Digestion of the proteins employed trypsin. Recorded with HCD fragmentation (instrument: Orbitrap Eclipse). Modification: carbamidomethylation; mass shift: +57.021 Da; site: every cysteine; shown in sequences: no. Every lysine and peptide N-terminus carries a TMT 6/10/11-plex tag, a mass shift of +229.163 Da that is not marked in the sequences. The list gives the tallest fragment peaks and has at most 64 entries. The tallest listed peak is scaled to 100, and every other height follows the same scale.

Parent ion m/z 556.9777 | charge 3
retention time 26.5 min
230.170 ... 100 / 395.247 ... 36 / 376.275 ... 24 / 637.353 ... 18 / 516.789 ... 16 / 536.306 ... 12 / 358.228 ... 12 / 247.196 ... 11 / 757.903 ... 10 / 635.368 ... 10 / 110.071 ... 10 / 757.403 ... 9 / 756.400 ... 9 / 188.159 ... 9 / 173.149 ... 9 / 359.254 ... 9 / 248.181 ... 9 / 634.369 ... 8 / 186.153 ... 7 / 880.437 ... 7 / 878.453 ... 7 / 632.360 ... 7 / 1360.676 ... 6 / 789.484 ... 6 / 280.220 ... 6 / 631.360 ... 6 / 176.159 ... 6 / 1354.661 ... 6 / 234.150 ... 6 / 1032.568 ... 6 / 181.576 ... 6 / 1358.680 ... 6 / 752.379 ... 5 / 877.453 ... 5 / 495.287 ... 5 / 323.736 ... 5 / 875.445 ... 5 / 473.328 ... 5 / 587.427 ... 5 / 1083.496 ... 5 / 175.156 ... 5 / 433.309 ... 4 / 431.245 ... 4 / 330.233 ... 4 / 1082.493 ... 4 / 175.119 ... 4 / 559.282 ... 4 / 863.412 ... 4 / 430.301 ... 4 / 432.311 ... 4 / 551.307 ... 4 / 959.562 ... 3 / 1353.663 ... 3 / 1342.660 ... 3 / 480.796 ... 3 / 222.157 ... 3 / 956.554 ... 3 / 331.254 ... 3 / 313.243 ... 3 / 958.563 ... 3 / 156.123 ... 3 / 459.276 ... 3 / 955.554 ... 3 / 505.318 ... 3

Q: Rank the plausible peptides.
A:
1. KSDQDTCK [99%]

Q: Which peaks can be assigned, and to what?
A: [(376.275, "y1"), (536.306, "y2"), (637.353, "y3"), (752.379, "y4"), (880.437, "y5"), (1082.493, "y7"), (587.427, "b1"), (789.484, "b3"), (395.247, "b3^2"), (459.276, "b4^2"), (1032.568, "b5"), (516.789, "b5^2"), (863.412, "y5-17"), (551.307, "p-17^3"), (230.170, "cleaved tag"), (1083.496, "y7 M+1")]

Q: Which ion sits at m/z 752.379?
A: The m/z 752.379 peak is y4, meaning the last 4 residues (DTCK), charge 1+.

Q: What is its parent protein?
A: Solute carrier family 12 member 2 (Slc12a2, P55012), residues 952 to 959.

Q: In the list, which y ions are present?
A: y1, y2, y3, y4, y5 and y7.